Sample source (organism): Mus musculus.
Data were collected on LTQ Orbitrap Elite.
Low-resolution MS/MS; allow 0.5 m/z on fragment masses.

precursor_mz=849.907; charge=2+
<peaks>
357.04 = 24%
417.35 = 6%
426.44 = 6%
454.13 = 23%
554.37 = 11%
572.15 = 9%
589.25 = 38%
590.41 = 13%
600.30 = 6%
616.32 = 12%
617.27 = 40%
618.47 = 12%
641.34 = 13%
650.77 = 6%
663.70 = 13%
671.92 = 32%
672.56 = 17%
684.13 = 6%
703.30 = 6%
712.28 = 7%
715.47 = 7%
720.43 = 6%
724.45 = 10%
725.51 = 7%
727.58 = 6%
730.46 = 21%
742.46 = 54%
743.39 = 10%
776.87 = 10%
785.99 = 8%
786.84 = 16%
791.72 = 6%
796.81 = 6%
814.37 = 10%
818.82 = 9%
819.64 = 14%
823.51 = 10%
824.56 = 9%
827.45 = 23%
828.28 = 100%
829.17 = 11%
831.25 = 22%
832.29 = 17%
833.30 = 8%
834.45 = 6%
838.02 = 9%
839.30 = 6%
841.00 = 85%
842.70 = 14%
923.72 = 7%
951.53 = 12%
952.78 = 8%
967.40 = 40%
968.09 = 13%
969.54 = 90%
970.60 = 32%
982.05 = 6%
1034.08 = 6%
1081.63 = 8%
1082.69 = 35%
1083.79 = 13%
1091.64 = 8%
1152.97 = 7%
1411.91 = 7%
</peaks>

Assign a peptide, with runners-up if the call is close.
[-17.0265]-QMNPYIQVTSHQNR [99%]

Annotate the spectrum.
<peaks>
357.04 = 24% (b(3))
417.35 = 6% (y(3))
426.44 = 6% (unknown)
454.13 = 23% (b(4))
554.37 = 11% (y(4))
572.15 = 9% (unknown)
589.25 = 38% (a(5))
590.41 = 13% (unknown)
600.30 = 6% (b(5)-NH3)
616.32 = 12% (unknown)
617.27 = 40% (b(5))
618.47 = 12% (unknown)
641.34 = 13% (y(5))
650.77 = 6% (unknown)
663.70 = 13% (unknown)
671.92 = 32% (y(11) 2+)
672.56 = 17% (unknown)
684.13 = 6% (unknown)
703.30 = 6% (unknown)
712.28 = 7% (b(6)-H2O)
715.47 = 7% (unknown)
720.43 = 6% (unknown)
724.45 = 10% (y(6)-H2O)
725.51 = 7% (unknown)
727.58 = 6% (unknown)
730.46 = 21% (b(6))
742.46 = 54% (y(6))
743.39 = 10% (y(6) iso1)
776.87 = 10% (unknown)
785.99 = 8% (unknown)
786.84 = 16% (unknown)
791.72 = 6% (unknown)
796.81 = 6% (unknown)
814.37 = 10% (unknown)
818.82 = 9% (unknown)
819.64 = 14% (unknown)
823.51 = 10% (y(7)-H2O)
824.56 = 9% (unknown)
827.45 = 23% (unknown)
828.28 = 100% (unknown)
829.17 = 11% (unknown)
831.25 = 22% (unknown)
832.29 = 17% (unknown)
833.30 = 8% (unknown)
834.45 = 6% (unknown)
838.02 = 9% (unknown)
839.30 = 6% (unknown)
841.00 = 85% (precursor-H2O 2+)
842.70 = 14% (unknown)
923.72 = 7% (unknown)
951.53 = 12% (y(8)-H2O)
952.78 = 8% (unknown)
967.40 = 40% (unknown)
968.09 = 13% (unknown)
969.54 = 90% (y(8))
970.60 = 32% (y(8) iso1)
982.05 = 6% (unknown)
1034.08 = 6% (unknown)
1081.63 = 8% (unknown)
1082.69 = 35% (y(9))
1083.79 = 13% (y(9) iso1)
1091.64 = 8% (unknown)
1152.97 = 7% (unknown)
1411.91 = 7% (unknown)
</peaks>

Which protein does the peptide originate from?
Ubiquitin-like modifier-activating enzyme 1 (Uba1, Q02053), residues 538 to 551.

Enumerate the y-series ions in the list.
y3, y4, y5, y6, y8, y9 and y11.

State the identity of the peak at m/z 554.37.
m/z: 554.37 | Ion: y(4) | Description: the last 4 residues (HQNR), charge 1+